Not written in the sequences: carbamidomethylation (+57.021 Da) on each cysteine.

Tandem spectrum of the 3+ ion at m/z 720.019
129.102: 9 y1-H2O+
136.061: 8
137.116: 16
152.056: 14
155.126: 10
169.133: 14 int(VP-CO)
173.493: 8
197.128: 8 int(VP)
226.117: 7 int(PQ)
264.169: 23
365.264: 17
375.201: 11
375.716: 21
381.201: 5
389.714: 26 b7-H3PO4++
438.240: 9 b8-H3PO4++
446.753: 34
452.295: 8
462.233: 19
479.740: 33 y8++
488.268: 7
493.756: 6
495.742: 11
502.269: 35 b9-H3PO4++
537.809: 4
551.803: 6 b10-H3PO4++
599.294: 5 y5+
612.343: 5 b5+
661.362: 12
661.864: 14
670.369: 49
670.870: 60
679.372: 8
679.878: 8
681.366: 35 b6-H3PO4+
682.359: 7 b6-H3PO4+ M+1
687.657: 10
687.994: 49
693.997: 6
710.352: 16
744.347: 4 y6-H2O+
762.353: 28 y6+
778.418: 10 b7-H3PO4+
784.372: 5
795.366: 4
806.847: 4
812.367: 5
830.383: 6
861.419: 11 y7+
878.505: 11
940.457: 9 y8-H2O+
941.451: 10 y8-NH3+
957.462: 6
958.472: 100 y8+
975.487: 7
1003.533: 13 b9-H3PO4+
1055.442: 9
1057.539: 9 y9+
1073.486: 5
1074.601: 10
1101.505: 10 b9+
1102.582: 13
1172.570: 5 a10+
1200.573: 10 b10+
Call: VLRNES[+79.9663]PPQVPVYNNSHK
Confidence: 99%
Not ruled out: -
PTMs: phosphorylation on S6
Share of listed intensity explained: 44%
Cleavages seen: 6 of 17
Organism: Homo sapiens
Order not shown by the fragments: V1-E5, S6-Q9, N14-K18

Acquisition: The sample analysed here came from Homo sapiens. Acquisition was done on Orbitrap Fusion.